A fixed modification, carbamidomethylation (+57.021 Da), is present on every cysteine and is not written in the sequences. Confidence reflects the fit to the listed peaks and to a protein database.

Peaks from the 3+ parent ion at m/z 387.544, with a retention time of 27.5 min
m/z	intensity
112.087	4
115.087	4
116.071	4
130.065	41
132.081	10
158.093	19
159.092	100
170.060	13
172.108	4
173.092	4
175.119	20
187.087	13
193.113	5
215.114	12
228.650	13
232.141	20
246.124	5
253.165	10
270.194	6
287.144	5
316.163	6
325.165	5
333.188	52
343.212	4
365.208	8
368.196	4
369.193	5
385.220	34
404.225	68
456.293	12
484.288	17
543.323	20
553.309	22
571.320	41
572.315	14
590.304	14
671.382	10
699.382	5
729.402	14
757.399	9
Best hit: LRN[Deamidated]VSWATGR 99%
Formula: C50H81N17O15; Theoretical neutral mass: 1159.6098 Da; Explained intensity: 77%; Bonds covered: 8 of 9; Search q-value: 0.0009; Stretches of unproven order: L1-R2
Fragment annotation:
159.092  imm W
404.225  y4
333.188  y3
571.320  b5
385.220  b3
553.309  b5-18
232.141  y2
175.119  y1
543.323  a5
158.093  y1-17
484.288  b4
590.304  y5
729.402  a6
456.293  a4
215.114  y2-17
253.165  b2-17
757.399  b6
316.163  y3-17
270.194  b2
287.144  y5-17^2
193.113  b3^2
368.196  b3-17
112.087  imm R-17
173.092  AT internal

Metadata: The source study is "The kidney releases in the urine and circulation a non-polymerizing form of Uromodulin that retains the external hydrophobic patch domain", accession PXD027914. Origin (species): Homo sapiens. The sample: material: urine; method: Orbitrap Exploris 480, FAIMS 3 compensation voltages, 180 min gradient. Proteins were subjected to digestion with trypsin. Precursor fragmentation: HCD.